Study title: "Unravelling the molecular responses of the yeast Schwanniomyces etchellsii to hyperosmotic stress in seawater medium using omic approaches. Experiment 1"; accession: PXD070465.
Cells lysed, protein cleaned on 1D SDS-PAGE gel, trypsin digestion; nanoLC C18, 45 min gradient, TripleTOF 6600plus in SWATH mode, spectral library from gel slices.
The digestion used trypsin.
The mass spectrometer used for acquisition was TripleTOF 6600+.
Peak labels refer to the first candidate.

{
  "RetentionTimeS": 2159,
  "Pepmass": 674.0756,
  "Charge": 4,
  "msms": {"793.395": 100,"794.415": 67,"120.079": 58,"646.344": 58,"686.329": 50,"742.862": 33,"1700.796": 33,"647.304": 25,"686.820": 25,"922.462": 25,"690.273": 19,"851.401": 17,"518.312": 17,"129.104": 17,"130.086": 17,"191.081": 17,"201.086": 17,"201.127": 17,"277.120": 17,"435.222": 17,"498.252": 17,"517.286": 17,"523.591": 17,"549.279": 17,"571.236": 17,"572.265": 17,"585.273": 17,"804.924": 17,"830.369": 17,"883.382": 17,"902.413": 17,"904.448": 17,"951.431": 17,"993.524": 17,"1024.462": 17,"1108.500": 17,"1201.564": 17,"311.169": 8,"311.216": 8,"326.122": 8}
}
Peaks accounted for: y6 at 793.395, imm. F at 120.079, y5 at 646.344, b12^2+ at 686.329, b13^2+ at 742.862, b15 at 1700.796, y7 at 922.462, y1-18 at 129.104, y1-17 at 130.086, internal-AE at 201.086, internal-EF at 277.120, b10^2+ at 572.265, y7-18 at 904.448, b18^2+ at 1024.462, y9 at 1108.500, b3-18 at 311.169
First choice: EKADMNFGHLVELTDAEFEQLEK
How sure: very likely
Calculated monoisotopic mass: 2692.2690 Da
Precursor mass error: +1.6 ppm
Explained intensity: 52%
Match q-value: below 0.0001
Precursor neutral mass: 2692.273 Da
Residues whose order the peaks leave open: E1-L10, V11-E12, E19-K23